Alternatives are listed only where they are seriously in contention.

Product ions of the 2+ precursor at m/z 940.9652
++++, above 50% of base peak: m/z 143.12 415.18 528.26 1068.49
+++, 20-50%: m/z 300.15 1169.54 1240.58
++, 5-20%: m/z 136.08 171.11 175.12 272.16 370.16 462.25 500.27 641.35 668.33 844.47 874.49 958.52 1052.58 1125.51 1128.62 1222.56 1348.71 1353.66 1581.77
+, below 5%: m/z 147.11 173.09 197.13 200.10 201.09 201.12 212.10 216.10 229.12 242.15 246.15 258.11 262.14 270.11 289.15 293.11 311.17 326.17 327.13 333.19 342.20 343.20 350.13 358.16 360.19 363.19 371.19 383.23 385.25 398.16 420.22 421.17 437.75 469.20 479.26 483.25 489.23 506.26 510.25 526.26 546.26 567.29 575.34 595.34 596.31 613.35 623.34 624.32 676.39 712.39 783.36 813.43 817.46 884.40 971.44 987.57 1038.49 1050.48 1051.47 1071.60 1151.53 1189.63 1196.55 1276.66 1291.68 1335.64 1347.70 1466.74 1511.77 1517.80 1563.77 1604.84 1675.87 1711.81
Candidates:
#1 [Carbamidomethyl]-IEDLLATPSTDTFSSAR: very likely, 85%
#2 other: long shot, 15%
Modifications: carbamidomethylation on the N-terminus
Calculated mass: 1879.9163 Da
Mass error: -0.3 ppm
Bonds covered: 16 of 16
From protein: Uncharacterized protein (PTTT1_LOCUS39312, A0A8J9TIT4)
Position in protein: 10-26
Order not fixed by the main ion series: none
Marked peaks: 143.12 a1 | 171.11 b1 | 173.09 int(AT) | 175.12 y1 | 201.12 int(DL-CO) | 229.12 int(DL) | 246.15 y2 | 272.16 a2 | 300.15 b2 | 333.19 y3 | 342.20 int(DLL) | 358.16 int(EDL) | 383.23 int(LATP) | 415.18 b3 | 420.22 y4 | 500.27 a4 | 510.25 b4-H2O | 528.26 b4 | 567.29 y5 | 613.35 a5 | 641.35 b5 | 668.33 y6 | 712.39 b6 | 783.36 y7 | 813.43 b7 | 884.40 y8 | 971.44 y9 | 1050.48 y10-H2O | 1051.47 y10-NH3 | 1068.49 y10 | 1151.53 y11-H2O | 1169.54 y11 | 1222.56 y12-H2O | 1240.58 y12 | 1335.64 y13-H2O | 1353.66 y13 | 1466.74 y14 | 1563.77 y15-H2O | 1581.77 y15

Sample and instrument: The origin of the sample is Phaeodactylum tricornutum. Conditions of this sample: material: cells. The protein sample was treated with trypsin for digestion. Tandem mass spectra were obtained on Q Exactive Plus.